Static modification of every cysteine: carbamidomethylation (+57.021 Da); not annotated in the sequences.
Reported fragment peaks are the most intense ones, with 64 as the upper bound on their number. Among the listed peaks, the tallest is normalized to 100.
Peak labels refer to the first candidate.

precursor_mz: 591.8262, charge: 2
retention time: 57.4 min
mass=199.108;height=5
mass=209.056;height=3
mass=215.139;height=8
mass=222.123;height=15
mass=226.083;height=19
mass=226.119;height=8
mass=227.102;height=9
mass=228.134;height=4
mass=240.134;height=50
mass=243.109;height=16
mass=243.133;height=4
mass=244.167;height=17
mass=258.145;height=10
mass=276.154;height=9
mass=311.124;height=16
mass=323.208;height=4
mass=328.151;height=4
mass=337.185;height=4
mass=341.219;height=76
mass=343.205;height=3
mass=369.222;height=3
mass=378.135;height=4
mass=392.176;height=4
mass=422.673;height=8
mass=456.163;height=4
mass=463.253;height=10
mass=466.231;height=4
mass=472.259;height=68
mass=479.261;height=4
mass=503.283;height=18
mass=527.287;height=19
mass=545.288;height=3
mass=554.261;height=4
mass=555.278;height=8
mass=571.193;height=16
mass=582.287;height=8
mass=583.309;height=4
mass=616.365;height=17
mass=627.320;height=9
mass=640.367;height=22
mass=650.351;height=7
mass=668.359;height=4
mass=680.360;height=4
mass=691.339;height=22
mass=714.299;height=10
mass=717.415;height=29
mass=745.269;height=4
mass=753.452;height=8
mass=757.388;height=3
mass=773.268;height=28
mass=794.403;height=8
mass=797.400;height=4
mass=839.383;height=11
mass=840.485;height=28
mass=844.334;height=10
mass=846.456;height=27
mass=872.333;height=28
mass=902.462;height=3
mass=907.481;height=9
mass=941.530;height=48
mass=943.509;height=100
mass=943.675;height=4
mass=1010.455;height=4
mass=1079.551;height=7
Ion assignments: internal PE-28 199.108, internal TL 215.139, b2-18 222.123, internal PE 227.102, internal LN 228.134, b2 240.134, internal LE 243.133, y2-18 258.145, y2 276.154, internal PET 328.151, b3 337.185, internal LNL 341.219, y8-18^2 463.253, b4 466.231, y8^2 472.259, y4 503.283, internal PETLN 555.278, precursor-17^2 583.309, y5 616.365, internal PETLNL 668.359, b6 680.360, y6 717.415, b7 794.403, y7 846.456, b8 907.481, y8 943.509
Best hit: [Gln->pyro-Glu]-QKPETLNLEK (confidence 99%)
Modifications: cyclisation to pyroglutamate on the N-terminus
Chemical formula: C52H87N13O18
Theoretical neutral mass: 1181.6292 Da
Intensity explained: 55%
Bond coverage: 7 of 9
Protein match: Spindle and centriole-associated protein 1 (SPICE1, Q8N0Z3)
Location: 80-89
Species: Homo sapiens
Neutral mass: 1181.638 Da
Residues whose order the peaks leave open: Q1-K2, E9-K10

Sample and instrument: The sample comes from Homo sapiens. The sample: run type: fraction series; material: cell lysate tryptic digest; method: 2D SCX-RP UHPLC-MS/MS, long gradients; fraction: SCX 20 mM salt step. Peptides were produced with trypsin as the protease. Fragmentation by HCD.